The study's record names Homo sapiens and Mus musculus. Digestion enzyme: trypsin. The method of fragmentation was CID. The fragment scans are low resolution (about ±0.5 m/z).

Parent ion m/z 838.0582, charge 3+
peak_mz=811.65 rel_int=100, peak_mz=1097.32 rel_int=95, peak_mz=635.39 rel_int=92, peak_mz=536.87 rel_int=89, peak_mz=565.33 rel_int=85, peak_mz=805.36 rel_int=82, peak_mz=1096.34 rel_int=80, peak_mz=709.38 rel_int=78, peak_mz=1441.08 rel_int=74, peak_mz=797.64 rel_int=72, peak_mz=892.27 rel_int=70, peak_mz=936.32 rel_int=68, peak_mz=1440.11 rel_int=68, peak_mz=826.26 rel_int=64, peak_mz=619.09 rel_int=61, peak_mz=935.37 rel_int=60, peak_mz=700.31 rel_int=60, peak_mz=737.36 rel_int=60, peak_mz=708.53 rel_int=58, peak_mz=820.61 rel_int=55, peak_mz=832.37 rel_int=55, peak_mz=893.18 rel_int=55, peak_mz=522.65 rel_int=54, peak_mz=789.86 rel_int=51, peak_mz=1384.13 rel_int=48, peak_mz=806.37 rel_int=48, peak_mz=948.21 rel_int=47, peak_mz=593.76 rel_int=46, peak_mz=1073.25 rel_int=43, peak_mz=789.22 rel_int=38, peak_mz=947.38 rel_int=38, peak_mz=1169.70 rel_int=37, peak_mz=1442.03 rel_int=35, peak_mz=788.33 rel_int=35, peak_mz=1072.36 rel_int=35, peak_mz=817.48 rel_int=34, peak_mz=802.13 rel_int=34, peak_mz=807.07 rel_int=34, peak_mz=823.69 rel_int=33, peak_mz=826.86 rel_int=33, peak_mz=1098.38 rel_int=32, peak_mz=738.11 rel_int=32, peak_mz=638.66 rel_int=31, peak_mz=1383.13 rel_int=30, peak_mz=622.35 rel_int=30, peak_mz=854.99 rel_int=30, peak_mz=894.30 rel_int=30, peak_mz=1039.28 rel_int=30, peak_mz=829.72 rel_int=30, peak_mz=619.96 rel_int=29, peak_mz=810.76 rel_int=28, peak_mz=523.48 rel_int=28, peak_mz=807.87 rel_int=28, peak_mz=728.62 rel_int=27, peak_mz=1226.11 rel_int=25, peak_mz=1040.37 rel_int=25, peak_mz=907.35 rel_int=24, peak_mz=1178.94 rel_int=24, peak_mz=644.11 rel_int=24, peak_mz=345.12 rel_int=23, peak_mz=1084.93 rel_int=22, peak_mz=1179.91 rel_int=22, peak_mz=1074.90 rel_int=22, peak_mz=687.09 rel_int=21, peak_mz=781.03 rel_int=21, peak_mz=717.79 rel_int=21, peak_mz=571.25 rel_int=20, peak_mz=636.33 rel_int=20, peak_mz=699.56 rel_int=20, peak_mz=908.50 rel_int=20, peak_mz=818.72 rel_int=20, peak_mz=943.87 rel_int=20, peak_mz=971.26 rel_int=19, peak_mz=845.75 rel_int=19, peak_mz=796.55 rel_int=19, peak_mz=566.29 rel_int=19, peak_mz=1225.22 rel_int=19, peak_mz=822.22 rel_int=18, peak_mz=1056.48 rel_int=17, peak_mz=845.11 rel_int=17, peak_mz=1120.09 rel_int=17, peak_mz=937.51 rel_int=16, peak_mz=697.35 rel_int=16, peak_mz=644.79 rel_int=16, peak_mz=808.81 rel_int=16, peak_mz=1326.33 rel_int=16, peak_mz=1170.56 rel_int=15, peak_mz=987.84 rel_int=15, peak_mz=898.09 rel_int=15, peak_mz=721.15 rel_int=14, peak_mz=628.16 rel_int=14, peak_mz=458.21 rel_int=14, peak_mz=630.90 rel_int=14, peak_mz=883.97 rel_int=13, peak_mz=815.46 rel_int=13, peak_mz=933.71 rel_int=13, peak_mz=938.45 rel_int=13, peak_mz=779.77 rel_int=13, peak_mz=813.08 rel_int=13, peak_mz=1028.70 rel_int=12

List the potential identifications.
[+229.1629]-DLLGC[+57.0215]FHGGTEGFSGEGC[+57.0215]QVR
Match confidence: 99%

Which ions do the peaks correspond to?
b1 (345.12), b2 (458.21), b7++ (536.87), b8++ (565.33), b3 (571.25), b9++ (593.76), y5 (619.09), y5 iso1 (619.96), b4 (628.16), b10++ (644.11), y14++ (721.15), b12++ (737.36), b5 (788.33), y15++ (789.22), y7 (805.36), y7 iso1 (806.37), b13++ (810.76), y8 (892.27), a6 (907.35), b6 (935.37), b16++ (947.38), y18++ (971.26), y9 (1039.28), y9 iso1 (1040.37), b7 (1072.36), y10 (1096.34), b19++ (1120.09), b20++ (1169.70), y12 (1326.33)

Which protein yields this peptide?
Brefeldin A-inhibited guanine nucleotide-exchange protein 3 (Arfgef3, Q3UGY8, Mus musculus), residues 1619 to 1639.